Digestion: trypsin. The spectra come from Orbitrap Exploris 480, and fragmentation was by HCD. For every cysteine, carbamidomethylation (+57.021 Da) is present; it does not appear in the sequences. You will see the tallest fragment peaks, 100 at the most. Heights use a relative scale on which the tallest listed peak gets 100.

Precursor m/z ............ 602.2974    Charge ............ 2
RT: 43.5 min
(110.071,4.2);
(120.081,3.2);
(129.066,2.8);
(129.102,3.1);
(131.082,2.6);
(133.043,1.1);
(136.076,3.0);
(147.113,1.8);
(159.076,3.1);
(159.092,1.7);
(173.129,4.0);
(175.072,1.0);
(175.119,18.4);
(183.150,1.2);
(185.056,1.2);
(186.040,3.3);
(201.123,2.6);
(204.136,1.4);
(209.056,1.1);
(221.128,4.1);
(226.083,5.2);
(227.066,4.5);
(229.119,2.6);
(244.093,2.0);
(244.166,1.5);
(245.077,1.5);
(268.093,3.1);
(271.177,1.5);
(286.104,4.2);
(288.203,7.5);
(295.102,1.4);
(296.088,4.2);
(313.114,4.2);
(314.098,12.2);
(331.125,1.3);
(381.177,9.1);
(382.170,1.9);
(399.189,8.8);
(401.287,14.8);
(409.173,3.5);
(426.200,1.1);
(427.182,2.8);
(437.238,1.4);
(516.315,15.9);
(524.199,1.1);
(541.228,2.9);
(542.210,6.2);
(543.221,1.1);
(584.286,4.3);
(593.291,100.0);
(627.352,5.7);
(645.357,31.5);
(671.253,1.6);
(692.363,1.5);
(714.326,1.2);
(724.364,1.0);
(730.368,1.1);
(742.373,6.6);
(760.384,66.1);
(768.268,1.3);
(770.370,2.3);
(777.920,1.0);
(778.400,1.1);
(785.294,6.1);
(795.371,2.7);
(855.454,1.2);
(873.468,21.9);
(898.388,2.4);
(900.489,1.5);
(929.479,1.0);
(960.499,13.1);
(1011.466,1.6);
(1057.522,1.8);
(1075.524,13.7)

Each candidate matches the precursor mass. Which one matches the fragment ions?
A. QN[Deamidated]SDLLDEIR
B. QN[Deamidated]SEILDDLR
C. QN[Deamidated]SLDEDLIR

C
Matched b and y ions: 9 for A, 8 for B and 12 for C.

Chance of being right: 99%
Fragment assignments: 175.119 (y1), 288.203 (y2), 401.287 (y3), 516.315 (y4), 645.357 (y5), 760.384 (y6), 873.468 (y7), 437.238 (y7 2+), 960.499 (y8), 1075.524 (y9), 244.093 (b2), 331.125 (b3), 271.177 (y2-NH3), 627.352 (y5-H2O), 742.373 (y6-H2O), 855.454 (y7-H2O), 1057.522 (y9-H2O), 226.083 (b2-H2O), 227.066 (b2-NH3), 313.114 (b3-H2O), 314.098 (b3-NH3), 426.200 (b4-H2O), 427.182 (b4-NH3), 541.228 (b5-H2O), 542.210 (b5-NH3), 671.253 (b6-NH3), 785.294 (b7-H2O), 898.388 (b8-H2O), 1011.466 (b9-H2O), 593.291 (precursor-H2O 2+), 173.129 (SL-CO internal), 201.123 (SL internal), 229.119 (LD internal), 245.077 (DE internal)